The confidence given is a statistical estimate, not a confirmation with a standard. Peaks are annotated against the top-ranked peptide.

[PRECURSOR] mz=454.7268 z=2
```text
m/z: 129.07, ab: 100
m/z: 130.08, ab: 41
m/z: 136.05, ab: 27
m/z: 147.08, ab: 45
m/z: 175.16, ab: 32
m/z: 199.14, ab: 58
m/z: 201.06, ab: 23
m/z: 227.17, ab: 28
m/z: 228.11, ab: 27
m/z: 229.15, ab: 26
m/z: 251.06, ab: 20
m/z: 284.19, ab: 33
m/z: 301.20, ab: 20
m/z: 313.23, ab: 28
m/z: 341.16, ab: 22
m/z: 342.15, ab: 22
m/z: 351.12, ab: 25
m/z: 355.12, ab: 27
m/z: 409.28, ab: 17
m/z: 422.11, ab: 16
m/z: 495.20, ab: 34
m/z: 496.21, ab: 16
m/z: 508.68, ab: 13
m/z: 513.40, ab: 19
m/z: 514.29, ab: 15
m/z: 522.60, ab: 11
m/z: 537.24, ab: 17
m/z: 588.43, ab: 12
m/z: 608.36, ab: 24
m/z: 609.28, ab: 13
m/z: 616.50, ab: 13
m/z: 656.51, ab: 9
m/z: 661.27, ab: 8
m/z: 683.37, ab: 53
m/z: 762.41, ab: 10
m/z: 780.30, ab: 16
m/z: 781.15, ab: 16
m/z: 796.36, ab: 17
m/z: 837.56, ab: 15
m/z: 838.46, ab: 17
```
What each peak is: y1+ at 147.08 | y3+ at 351.12 | y5+ at 495.20 | y6+ at 608.36 | y8+ at 780.30 | b2+ at 129.07 | b4+ at 301.20 | b9+ or y8-H2O+ at 762.41 | y6+ 13C at 609.28
Match: AGGDLGSFGK - tentative; alternatively KGDNAFEK - tentative
Measured neutral mass: 907.439 Da

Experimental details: Sample: Xenopus laevis. The study asks why the histone variant H3.3, and in particular its serine 31, is required for Xenopus gastrulation. Biotinylated H3.3 N-terminal tail peptides (wild type, S31A, phospho-mimic S31D) were used as baits in pull-downs from interphase or mitotic Xenopus egg extracts to identify proteins attracted or repelled by the S31 change. Recorded for this sample: material: egg extract; extract: biotinylated H3.3 N-terminal tail peptide pull-down, streptavidin beads. Protein cleavage by trypsin. The peptide ions were fragmented by HCD; the mass spectrometer was Orbitrap Fusion. Expect fragment mass errors of up to 0.5 m/z.